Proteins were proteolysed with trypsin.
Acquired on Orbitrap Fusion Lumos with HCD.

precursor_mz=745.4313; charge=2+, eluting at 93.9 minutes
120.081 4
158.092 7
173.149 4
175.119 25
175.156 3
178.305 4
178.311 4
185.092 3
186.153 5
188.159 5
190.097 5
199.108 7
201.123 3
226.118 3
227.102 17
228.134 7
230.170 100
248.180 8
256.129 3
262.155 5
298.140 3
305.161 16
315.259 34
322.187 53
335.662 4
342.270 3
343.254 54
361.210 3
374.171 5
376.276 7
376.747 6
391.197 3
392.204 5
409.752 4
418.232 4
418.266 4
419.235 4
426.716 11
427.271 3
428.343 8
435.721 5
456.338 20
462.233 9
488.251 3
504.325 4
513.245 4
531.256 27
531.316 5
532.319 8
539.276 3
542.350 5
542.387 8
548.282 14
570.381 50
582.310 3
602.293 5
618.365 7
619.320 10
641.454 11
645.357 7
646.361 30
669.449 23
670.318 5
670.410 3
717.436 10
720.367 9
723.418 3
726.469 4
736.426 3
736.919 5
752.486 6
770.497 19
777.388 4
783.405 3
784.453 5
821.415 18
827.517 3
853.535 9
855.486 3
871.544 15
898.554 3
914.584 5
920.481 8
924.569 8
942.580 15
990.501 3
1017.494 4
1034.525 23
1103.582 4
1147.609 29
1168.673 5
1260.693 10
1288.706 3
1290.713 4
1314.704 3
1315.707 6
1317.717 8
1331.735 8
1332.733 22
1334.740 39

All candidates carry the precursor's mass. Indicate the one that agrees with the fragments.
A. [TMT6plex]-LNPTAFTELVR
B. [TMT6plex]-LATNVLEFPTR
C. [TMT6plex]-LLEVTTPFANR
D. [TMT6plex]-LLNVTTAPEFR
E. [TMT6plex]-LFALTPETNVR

Final answer: D, [TMT6plex]-LLNVTTAPEFR. Number of matched b and y ions: 5 for A, 3 for B, 5 for C, 17 for D and 3 for E.

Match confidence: 99%
Ion assignments:
imm. F: 120.081
y1-NH3: 158.092
y1: 175.119
int PE-CO: 199.108
int VT: 201.123
int PE: 227.102
int LN: 228.134
tag ion: 230.170
int APE: 298.140
y2-NH3: 305.161
a1: 315.259
y2: 322.187
b1: 343.254
int PEF: 374.171
a2: 428.343
b2: 456.338
y4-NH3: 531.256
a3: 542.387
y4: 548.282
b3: 570.381
y5-NH3: 602.293
y5: 619.320
a4: 641.454
b4: 669.449
y6: 720.367
prec-H2O++: 736.426
prec-NH3++: 736.919
b5-H2O: 752.486
b5: 770.497
y7: 821.415
b6-H2O: 853.535
b6: 871.544
a7: 914.584
y8: 920.481
b7-H2O: 924.569
b7: 942.580
y9-NH3: 1017.494
y9: 1034.525
y10: 1147.609
b9: 1168.673